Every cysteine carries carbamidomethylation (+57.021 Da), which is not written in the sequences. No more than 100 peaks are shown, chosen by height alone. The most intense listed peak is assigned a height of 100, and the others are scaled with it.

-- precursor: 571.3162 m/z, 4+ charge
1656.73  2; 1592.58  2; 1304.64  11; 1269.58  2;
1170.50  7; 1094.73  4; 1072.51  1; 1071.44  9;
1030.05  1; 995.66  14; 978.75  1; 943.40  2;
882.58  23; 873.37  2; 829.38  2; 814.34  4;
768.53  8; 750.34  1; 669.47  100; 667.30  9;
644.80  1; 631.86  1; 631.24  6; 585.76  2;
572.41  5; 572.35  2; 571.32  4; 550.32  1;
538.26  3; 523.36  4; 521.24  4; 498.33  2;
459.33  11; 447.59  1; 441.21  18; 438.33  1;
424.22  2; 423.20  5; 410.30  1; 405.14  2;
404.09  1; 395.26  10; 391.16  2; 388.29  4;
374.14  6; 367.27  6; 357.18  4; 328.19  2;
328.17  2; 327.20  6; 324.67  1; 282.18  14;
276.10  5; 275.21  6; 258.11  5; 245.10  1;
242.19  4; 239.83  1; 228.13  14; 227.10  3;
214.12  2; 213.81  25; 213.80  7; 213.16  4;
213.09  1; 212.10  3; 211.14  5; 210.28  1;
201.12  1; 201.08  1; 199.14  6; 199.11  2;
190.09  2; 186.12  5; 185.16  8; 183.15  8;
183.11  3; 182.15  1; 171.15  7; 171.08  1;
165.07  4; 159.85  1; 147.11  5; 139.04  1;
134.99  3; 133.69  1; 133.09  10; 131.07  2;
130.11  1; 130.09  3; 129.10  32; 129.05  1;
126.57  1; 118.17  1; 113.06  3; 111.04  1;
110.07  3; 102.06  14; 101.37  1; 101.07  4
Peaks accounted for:
m/z 101.07: imm. Q
m/z 102.06: a1
m/z 129.10: y1-18
m/z 130.09: y1-17
m/z 130.11: y1-18 isotope
m/z 147.11: y1
m/z 171.15: internal VV-28
m/z 183.15: internal PL-28
m/z 185.16: internal VI-28
m/z 186.12: internal NV-28
m/z 199.11: internal PE-28
m/z 199.14: internal VV
m/z 211.14: internal PL
m/z 212.10: internal NP
m/z 213.16: internal VI
m/z 214.12: internal NV
m/z 227.10: internal PE
m/z 228.13: internal IN
m/z 242.19: internal IK
m/z 258.11: internal QE
m/z 275.21: y2
m/z 276.10: internal M[Oxidation]Q
m/z 282.18: internal PLA
m/z 327.20: internal VIN
m/z 328.19: internal EVV
m/z 357.18: internal QEV
m/z 374.14: internal PEM[Oxidation]
m/z 388.29: y3
m/z 395.26: internal PLAI
m/z 405.14: internal EM[Oxidation]Q
m/z 441.21: b4-18
m/z 459.33: y4
m/z 498.33: y9^2
m/z 523.36: internal PLAIK
m/z 538.26: b5-18
m/z 585.76: b10-18^2
m/z 631.24: internal PEM[Oxidation]QE
m/z 667.30: b6-18
m/z 669.47: y6
m/z 768.53: y7
m/z 814.34: b7-18
m/z 882.58: y8
m/z 995.66: y9
m/z 1071.44: b9-18
m/z 1094.73: y10
m/z 1170.50: b10-18
m/z 1269.58: b11-18
Interpretation: ESKNPEM[Oxidation]QEVVINVPLAIKK
Est. probability: 0.90
Runners-up: none
Modified residues: oxidation on M7
Elemental formula: C100H172N26O32S
Calculated mass: 2281.2352 Da
Explained intensity: 74%
Bond coverage: 9 of 19
From protein: Photosystem I reaction center subunit III (psaF, P29256)
Protein positions: 114-133

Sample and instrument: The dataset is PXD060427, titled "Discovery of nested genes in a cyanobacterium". Sampled organism(s): Synechocystis sp. PCC 6803. Experimental condition: strain: PCC 6803; material: cells; genotype: wild type with plasmid pVZ322S expressing Slr1079-3xFLAG; treatment: bait: Slr1079-3xFLAG; time: 24 h after rhamnose induction; medium: CD medium (high-density cultivation); extract: anti-FLAG co-immunoprecipitation eluate. Digestion was done with trypsin. Measurements were performed with Q Exactive HF as the instrument. Note that fragments of known charge are reported as if singly charged.